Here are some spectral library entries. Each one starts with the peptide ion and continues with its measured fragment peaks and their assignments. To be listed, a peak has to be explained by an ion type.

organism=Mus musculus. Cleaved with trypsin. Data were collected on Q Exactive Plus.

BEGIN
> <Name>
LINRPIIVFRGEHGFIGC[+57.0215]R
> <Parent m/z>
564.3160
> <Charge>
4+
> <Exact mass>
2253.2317
Mass|rel_int|Ion
175.119|421|y1
199.180|584|a2
227.174|179|b2
335.149|258|y2
392.170|999|y3
505.254|824|y4
515.970|106|b13+++
534.978|141|b14+++
652.322|274|y5
668.324|104|y11++
676.694|229|y17+++
677.027|312|y17+++ isotope
679.461|104|a6
704.923|613|b12++
707.459|276|b6
709.343|597|y6
714.390|362|y18+++
717.856|218|y12++
801.960|247|b14++
879.466|185|y15++
END
P(correct): 99%

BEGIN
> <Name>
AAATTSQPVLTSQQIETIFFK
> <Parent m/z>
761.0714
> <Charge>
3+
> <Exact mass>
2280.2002
Mass|rel_int|Ion
169.133|669|internal PV-CO
197.128|676|internal PV
214.118|315|b3
215.139|343|internal LT
216.098|486|internal SQ
294.182|672|y2
310.212|293|internal PVL
398.204|288|b5-H2O
441.250|822|y3
554.334|282|y4
613.294|454|b7-H2O
631.303|501|b7
655.380|565|y5
784.423|999|y6
809.422|248|b9-H2O
897.511|969|y7
1008.553|290|y8-NH3
1025.569|569|y8
1153.633|309|y9
1240.654|447|y10
1341.708|403|y11
END
P(correct): 99%

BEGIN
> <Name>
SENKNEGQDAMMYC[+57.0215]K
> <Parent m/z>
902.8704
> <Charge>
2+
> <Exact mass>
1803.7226
Mass|rel_int|Ion
129.103|606|y1-H2O
130.086|80|y1-NH3
133.043|52|immonium C(cam)
136.076|173|immonium Y
147.113|170|y1
189.088|196|a2
217.082|278|b2
243.146|282|internal NK
289.134|161|y2-H2O
290.118|83|y2-NH3
307.144|999|y2
324.102|122|internal YC[+57.0215]
331.125|77|b3
459.222|76|b4
470.208|664|y3
556.239|146|b5-NH3
573.265|174|b5
601.250|420|y4
702.307|182|b6
732.291|176|y5
759.327|43|b7
803.327|313|y6
918.362|74|y7
1002.411|46|b9
1103.429|393|y9
1204.502|79|b11
1329.495|63|y11-NH3
1335.538|71|b12
1346.518|459|y11
1498.599|51|b13
END
P(correct): 99%